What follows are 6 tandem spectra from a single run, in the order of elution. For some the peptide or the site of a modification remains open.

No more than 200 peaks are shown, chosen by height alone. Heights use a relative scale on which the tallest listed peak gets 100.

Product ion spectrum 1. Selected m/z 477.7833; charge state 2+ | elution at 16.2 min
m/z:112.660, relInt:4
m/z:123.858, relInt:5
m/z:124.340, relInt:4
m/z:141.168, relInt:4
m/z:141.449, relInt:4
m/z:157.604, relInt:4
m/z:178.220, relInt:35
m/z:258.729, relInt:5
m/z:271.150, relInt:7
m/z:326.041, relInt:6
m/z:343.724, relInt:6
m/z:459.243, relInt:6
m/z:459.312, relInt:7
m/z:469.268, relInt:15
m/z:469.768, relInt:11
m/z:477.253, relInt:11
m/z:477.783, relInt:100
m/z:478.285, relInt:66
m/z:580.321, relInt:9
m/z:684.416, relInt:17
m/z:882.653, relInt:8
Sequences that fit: unknown

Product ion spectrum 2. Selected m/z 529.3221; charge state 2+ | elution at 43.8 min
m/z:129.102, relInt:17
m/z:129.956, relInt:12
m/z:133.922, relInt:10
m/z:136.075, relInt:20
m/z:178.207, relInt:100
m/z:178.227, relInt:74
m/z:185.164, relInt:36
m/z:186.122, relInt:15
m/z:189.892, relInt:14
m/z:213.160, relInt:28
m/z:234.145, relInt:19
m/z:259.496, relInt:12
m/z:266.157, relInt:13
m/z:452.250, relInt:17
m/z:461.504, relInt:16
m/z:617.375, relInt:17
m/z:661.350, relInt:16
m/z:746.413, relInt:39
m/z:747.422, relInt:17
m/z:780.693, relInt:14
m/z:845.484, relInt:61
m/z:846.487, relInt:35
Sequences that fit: {"VLVESK(gg)LR": "probable"}
Elemental formula: C46H84N14O14 | Residues whose order the peaks leave open: V1-L2, S5-R8
Fragment ions:
185.164 → a2
213.160 → b2
617.375 → y4
746.413 → y5
747.422 → y5 M+1
845.484 → y6
846.487 → y6 M+1

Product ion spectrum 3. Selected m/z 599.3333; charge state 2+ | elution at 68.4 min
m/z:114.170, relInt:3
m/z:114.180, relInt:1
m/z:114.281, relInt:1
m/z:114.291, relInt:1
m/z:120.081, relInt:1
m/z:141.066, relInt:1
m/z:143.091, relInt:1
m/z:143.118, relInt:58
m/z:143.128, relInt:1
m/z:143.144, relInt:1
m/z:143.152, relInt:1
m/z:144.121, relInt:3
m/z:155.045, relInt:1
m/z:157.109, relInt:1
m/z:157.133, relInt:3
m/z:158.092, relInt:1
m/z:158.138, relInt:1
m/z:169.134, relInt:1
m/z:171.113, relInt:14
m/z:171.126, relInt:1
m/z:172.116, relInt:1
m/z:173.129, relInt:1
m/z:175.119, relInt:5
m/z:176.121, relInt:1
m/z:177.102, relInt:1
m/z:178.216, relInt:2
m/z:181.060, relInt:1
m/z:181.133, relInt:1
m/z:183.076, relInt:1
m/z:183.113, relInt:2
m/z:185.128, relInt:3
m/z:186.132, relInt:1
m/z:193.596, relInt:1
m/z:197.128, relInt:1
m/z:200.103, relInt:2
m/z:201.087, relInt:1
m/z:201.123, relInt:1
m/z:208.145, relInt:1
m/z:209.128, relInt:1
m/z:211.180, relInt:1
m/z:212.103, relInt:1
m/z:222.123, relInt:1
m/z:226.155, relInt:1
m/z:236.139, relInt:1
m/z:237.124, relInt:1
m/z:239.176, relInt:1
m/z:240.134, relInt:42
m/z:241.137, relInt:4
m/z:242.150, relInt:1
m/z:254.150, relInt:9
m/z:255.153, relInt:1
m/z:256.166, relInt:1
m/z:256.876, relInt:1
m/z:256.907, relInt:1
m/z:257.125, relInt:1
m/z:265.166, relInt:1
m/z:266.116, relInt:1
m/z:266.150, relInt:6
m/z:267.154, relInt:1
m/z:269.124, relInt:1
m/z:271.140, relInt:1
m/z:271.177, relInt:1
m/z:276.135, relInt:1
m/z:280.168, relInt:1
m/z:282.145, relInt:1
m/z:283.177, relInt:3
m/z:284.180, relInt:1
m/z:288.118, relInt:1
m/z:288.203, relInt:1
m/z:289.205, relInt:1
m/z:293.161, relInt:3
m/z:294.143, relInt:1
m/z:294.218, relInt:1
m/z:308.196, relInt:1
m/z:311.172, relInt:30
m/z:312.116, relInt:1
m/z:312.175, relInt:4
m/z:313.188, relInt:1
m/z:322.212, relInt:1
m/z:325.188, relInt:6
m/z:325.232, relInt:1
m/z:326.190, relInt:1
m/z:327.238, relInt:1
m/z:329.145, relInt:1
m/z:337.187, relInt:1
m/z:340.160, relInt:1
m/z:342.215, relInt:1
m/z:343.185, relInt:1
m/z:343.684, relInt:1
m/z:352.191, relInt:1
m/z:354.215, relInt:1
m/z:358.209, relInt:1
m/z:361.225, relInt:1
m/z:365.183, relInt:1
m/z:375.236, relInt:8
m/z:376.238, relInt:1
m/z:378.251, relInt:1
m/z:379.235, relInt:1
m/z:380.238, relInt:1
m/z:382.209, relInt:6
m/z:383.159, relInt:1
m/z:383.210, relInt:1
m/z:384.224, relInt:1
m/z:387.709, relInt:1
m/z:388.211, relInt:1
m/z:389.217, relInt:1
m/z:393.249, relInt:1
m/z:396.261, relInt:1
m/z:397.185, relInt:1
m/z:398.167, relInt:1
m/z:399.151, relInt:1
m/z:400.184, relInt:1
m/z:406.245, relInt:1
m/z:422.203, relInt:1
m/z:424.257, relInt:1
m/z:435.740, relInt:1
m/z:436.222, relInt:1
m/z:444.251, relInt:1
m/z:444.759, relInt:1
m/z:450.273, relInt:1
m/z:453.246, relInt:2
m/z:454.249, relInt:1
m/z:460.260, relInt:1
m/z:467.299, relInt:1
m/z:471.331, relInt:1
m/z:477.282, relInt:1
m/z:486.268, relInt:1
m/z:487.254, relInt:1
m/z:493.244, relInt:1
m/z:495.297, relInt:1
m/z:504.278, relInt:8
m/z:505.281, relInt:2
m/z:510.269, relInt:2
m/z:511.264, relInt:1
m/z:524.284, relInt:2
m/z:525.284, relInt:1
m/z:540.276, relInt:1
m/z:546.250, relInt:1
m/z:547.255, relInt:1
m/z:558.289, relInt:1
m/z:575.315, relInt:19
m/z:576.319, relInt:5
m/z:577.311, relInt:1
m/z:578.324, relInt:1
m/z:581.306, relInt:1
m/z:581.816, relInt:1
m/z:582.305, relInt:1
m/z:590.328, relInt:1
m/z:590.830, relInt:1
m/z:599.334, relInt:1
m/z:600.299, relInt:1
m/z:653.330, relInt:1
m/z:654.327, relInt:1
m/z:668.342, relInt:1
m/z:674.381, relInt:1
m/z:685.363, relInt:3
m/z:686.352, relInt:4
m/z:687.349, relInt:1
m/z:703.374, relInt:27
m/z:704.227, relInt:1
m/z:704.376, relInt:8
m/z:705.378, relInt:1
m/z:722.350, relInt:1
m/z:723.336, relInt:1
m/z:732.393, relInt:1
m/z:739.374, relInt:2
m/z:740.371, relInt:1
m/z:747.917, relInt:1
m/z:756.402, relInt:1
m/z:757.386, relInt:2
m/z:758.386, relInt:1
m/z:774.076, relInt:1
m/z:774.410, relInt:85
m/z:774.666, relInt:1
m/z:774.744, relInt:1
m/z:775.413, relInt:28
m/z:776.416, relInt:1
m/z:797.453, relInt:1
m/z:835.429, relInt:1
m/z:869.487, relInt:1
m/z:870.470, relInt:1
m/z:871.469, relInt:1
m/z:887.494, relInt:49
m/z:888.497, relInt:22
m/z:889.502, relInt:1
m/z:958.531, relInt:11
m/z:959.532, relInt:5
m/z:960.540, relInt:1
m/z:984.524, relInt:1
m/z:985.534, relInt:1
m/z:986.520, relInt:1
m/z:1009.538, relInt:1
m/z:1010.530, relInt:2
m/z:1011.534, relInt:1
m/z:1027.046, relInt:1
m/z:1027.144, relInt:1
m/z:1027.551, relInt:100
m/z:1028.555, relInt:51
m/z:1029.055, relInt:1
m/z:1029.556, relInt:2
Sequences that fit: unidentified

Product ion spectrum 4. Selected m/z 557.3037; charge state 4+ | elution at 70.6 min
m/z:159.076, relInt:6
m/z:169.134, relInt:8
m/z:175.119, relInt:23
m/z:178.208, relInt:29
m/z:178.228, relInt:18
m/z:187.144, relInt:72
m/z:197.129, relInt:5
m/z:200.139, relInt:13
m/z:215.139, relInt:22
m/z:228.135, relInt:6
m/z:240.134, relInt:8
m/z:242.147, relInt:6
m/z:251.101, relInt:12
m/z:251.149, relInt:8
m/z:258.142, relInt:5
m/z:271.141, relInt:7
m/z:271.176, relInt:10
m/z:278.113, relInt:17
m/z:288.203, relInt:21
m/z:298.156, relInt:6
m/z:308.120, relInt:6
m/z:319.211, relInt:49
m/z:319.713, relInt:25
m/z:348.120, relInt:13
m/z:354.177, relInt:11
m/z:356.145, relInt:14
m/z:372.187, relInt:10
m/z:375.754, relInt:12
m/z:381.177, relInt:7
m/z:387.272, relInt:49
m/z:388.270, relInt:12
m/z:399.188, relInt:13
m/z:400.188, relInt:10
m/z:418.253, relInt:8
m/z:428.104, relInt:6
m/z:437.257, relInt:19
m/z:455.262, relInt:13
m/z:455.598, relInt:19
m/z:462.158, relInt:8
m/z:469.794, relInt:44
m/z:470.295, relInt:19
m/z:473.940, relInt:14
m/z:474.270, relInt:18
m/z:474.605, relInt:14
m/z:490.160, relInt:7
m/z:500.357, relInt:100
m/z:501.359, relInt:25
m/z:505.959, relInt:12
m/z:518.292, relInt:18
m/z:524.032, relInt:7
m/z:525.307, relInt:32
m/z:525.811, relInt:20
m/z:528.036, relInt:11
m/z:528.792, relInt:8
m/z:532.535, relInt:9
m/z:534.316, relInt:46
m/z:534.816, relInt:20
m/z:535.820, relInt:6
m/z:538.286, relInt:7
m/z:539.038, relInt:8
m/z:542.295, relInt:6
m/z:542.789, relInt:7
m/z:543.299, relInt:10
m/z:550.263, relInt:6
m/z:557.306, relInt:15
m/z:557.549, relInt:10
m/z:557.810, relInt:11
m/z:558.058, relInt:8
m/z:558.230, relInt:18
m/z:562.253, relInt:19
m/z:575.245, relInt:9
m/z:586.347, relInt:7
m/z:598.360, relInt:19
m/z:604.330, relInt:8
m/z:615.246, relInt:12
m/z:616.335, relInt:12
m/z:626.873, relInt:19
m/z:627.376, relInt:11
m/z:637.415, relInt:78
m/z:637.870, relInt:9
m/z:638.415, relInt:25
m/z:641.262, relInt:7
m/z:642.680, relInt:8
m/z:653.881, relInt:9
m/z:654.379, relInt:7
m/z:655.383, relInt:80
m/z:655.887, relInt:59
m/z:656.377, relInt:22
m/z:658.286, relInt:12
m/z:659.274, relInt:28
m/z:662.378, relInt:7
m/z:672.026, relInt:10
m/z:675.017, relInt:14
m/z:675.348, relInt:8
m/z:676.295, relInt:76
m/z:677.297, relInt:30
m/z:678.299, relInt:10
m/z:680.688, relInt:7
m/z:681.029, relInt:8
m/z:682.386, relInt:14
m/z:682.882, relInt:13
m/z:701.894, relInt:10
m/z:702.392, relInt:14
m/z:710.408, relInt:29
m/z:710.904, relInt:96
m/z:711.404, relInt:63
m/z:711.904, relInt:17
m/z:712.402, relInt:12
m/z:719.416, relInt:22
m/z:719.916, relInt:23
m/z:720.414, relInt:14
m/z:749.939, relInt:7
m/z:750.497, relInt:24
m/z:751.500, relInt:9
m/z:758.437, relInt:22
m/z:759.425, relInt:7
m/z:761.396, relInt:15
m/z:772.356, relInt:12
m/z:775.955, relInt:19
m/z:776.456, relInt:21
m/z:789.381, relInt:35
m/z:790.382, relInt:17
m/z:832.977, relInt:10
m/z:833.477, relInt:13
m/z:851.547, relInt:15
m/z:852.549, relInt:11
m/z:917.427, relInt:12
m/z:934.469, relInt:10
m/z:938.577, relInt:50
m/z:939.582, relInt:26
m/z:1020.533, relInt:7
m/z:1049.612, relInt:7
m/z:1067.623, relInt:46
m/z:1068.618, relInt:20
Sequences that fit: no peptide assigned

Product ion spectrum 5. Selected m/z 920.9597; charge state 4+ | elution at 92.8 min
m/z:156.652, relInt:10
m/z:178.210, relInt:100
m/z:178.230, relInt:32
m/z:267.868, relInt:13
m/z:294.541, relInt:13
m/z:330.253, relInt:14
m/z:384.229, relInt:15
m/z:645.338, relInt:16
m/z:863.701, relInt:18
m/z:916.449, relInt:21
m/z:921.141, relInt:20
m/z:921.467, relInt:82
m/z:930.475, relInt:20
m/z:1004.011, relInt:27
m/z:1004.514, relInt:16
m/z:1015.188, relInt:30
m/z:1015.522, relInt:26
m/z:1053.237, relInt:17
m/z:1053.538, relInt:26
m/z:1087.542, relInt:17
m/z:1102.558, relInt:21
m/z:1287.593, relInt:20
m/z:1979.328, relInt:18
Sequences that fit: unassigned

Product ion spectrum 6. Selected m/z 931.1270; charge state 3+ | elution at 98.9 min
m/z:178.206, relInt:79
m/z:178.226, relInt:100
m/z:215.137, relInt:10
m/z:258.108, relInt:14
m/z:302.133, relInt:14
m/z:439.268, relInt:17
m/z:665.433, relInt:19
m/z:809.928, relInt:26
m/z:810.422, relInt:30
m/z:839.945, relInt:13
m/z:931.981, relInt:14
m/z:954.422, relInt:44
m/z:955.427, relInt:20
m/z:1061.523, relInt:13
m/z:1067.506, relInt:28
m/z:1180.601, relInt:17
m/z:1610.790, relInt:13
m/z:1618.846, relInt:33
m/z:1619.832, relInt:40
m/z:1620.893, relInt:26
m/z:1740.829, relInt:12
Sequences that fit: no reliable match

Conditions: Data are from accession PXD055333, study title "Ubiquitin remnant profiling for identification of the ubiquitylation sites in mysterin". The sample was obtained from Homo sapiens. The proteins were cleaved with trypsin. The measurements used Orbitrap Fusion Lumos as the mass spectrometer and HCD for fragmentation.